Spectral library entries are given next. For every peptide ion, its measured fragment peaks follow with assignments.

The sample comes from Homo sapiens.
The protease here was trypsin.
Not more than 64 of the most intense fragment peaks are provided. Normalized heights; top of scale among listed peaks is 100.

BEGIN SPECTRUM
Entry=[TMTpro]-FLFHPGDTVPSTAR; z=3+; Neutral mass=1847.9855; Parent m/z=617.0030
peak_mz	Relative (%)	Annotation
110.072	100	imm H
565.367	46	b2
531.288	38	y5
452.283	33	b1
712.436	31	b3
1000.506	29	y10
731.405	21	y7
270.108	18	int. PGD
120.081	16	imm F
903.453	15	y9
175.119	14	y1
684.441	14	a3
353.146	13
514.262	12	y5-NH3
424.288	8	a1
371.156	8	int. PGDT
630.357	6	y6
846.432	6	y8
849.493	6	b4
155.081	6	int. PG
537.372	5	a2
821.500	5	a4
305.215	4	cleaved tag
442.229	4
235.119	4	int. HP
268.129	4
158.092	3	y1-NH3
452.216	3
1119.550	3	y11-H2O
1201.633	3	b8-H2O
559.801	3	b7(2+)
357.177	3	int. PSTA
471.256	3
687.379	3
230.170	3
327.130	3
111.073	3	imm H+i
424.220	3
513.277	2	y5-H2O
343.161	2
339.166	2
330.177	2	y3-NH3
956.479	2
246.156	2	y2
257.140	2	y5-H2O(2+)
470.225	2	int. PGDTV
285.135	2	int. FH
398.200	2
982.495	2	y10-H2O
434.235	2	y4
374.203	2
115.087	2
229.130	2	y2-NH3
1137.565	2	y11
112.087	2	imm R-NH3
274.103	2	int. GDT
185.092	2	int. PS
173.092	2	int. TA
198.124	2
327.166	2
885.442	1	y9-H2O
347.204	1	y3
274.130	1
564.361	1
END SPECTRUM
Est. probability: 0.99

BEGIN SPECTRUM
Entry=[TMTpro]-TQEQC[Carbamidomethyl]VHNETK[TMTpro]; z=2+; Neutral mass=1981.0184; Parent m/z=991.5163
peak_mz	Relative (%)	Annotation
230.170	100
932.512	69	y5
451.320	65	y1
552.367	65	y2
795.453	65	y4
951.452	63	b5
406.262	50	b1
305.214	49	cleaved tag
663.359	46	b3
791.422	43	b4
1050.519	42	b6
681.410	40	y3
1827.906	36
1302.631	28
534.321	27	b2
110.072	26	imm H
923.457	26	a5
1431.672	25
1187.583	18	b7
1823.896	18
388.288	17
232.177	17
1022.527	17	a6
1810.903	16
378.267	15	a1
860.446	15
173.150	14
763.426	14	a4
959.509	12
1159.589	11	a7
635.368	11	a3
1430.668	11	b9
1301.624	11	b8
1965.016	10
1807.899	10
252.109	10	int. HN
176.160	10
1191.616	10	y7
1031.583	10	y6
362.236	9
388.252	9
1753.868	9
934.437	9
915.494	9	y5-NH3
516.310	8	b2-H2O
1822.897	8
1449.713	8
1678.818	8
774.389	8	b4-NH3
1809.894	7
680.393	7
1550.728	7
877.451	7
363.142	7	int. HNE-H2O
1034.482	7
970.007	7
248.194	7
506.326	6	a2
778.432	6	y4-NH3
1805.873	6
258.109	6	int. QE
1668.770	6
381.152	6	int. HNE
1130.493	6
END SPECTRUM
Est. probability: 0.99

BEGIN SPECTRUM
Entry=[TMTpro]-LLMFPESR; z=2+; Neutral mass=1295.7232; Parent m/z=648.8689
peak_mz	Relative (%)	Annotation
262.151	100	y2
1141.614	46
175.119	42	y1
418.298	37	b1
662.423	36	b3
531.382	36	b2
471.220	34	y4-NH3
488.246	25	y4
227.103	24	int. PE
120.081	20	imm F
390.303	17	a1
809.492	15	b4
1124.590	15
1137.595	15
158.092	14	y1-NH3
305.214	14	cleaved tag
879.439	14	y7
245.123	13	y2-NH3
230.170	13
618.288	12	y5-NH3
635.315	11	y5
1121.581	10
428.214	10
314.135	10	int. PES
766.355	10	y6
199.108	9	int. PE-CO
112.087	9	imm R-NH3
1067.568	9
781.496	8	a4
202.119	7
453.209	6
331.161	6
374.169	6	y3-NH3
115.087	5
116.071	5
349.269	5
992.524	5
104.053	4	imm M
575.282	4
634.428	4	a3
217.135	4
356.157	4
410.203	4
1049.545	4
655.374	4
244.140	3	y2-H2O
1170.611	3
1136.596	3
503.387	3	a2
1166.600	3
542.289	3
227.114	3
313.151	3
173.150	3
227.175	3
405.263	3
479.312	3
432.306	3
346.259	2
157.108	2	y1-H2O
304.230	2
292.180	2
296.124	2	int. PES-H2O
235.188	2
END SPECTRUM
Est. probability: 0.99

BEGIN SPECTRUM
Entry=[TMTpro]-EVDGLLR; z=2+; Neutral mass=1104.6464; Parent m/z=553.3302
peak_mz	Relative (%)	Annotation
458.308	100	y4
175.119	56	y1
950.535	29
705.374	23	b4
945.517	17
271.176	14	y2-NH3
648.352	13	b3
672.404	12	y6
434.257	11	b1
818.457	10	b5
158.092	10	y1-NH3
933.511	9
790.463	9	a5
156.113	7
112.087	5	imm R-NH3
230.170	5
116.071	5
286.139	4	int. DGL
441.281	4	y4-NH3
930.502	4
288.203	4	y2
533.325	4	b2
944.516	4
330.227	4
272.124	3	int. VDG
876.491	3
115.087	3
556.309	3	y5-NH3
573.335	3	y5
927.492	3
171.113	3	int. GL
423.271	2
406.262	2	a1
110.071	2
357.212	2
284.197	2	int. GLL
305.215	2	cleaved tag
401.287	2	y3
385.208	2	int. VDGL
858.464	2
399.224	2	int. DGLL
143.118	1	int. GL-CO
279.142	1
748.488	1
339.202	1
232.177	1
384.260	1	y3-NH3
199.180	1
635.346	1
419.257	1
655.376	1	y6-NH3
253.166	1
451.319	1
505.330	1	a2
440.298	1	y4-H2O
215.103	1	int. VD
END SPECTRUM
Est. probability: 0.99

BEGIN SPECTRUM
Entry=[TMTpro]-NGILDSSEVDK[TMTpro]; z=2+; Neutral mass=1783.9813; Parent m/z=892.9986
peak_mz	Relative (%)	Annotation
451.320	100	y1
230.170	90
362.236	64
761.448	58
305.215	51	cleaved tag
690.411	45
475.320	44
911.464	33
566.347	31	y2
447.325	30
874.532	28
576.368	23
1334.678	20	b10
695.390	20
388.288	19
235.119	17
733.454	16
1629.873	16
1024.548	14
1626.865	14
476.279	14	b2
589.363	13	b3
110.072	13
824.434	12
173.150	12
817.475	12	b5
961.564	12
419.258	11	b1
232.177	11
207.124	10
561.369	10	a3
591.306	10
1095.587	9
1090.608	9
846.538	9
420.241	9
1219.648	8	b9
1612.855	8
968.521	8	y6
176.160	8
1310.679	7
662.416	7
1209.628	7
248.194	6
287.135	6
175.119	6
143.118	6
1555.828	5
1120.584	5	b8
1624.858	5
1766.984	5
166.061	4
702.448	4	b4
1352.687	4
532.342	4
548.373	4
677.380	4
334.241	4
1072.596	4
672.401	4
299.172	4
665.415	4	y3
1083.547	4	y7
1480.778	4
END SPECTRUM
Est. probability: 0.99